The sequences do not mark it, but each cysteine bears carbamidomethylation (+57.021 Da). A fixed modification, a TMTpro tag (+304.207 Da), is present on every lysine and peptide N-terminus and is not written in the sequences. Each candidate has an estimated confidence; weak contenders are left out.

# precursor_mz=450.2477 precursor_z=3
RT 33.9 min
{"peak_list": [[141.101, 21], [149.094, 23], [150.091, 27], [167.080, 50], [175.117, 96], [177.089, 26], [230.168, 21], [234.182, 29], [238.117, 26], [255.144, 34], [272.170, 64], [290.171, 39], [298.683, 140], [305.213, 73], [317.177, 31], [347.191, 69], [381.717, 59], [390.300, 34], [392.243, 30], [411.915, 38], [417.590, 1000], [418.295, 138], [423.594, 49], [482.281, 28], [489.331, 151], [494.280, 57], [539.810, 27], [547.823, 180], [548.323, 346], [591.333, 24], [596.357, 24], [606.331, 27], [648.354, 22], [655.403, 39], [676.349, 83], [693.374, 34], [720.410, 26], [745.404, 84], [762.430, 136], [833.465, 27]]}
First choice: LAPS(ph)PARPR
ID confidence: 0.99
Formula: C50[13C]7H99N16[15N]2O17P | Theoretical neutral mass: 1347.7349 Da | Share of listed intensity explained: 61% | Order taken from the database: P3-S4, P5-R7
Annotated peaks: 175.117 y1; 272.170 y2; 596.357 y5; 298.683 y5^2; 418.295 b1; 489.331 b2; 255.144 y2-NH3; 482.281 y4-NH3; 290.171 y5-NH3^2; 762.430 y7-H3PO4; 381.717 y7-H3PO4^2; 833.465 y8-H3PO4; 655.403 b4-H3PO4; 390.300 a1; 417.590 parent-H3PO4^3; 305.213 whole tag

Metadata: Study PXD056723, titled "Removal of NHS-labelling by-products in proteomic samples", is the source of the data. Species listed for the study: Homo sapiens and Bos taurus. Cleaved with trypsin. For these measurements the instrument was Orbitrap Ascend and fragmentation was done by HCD.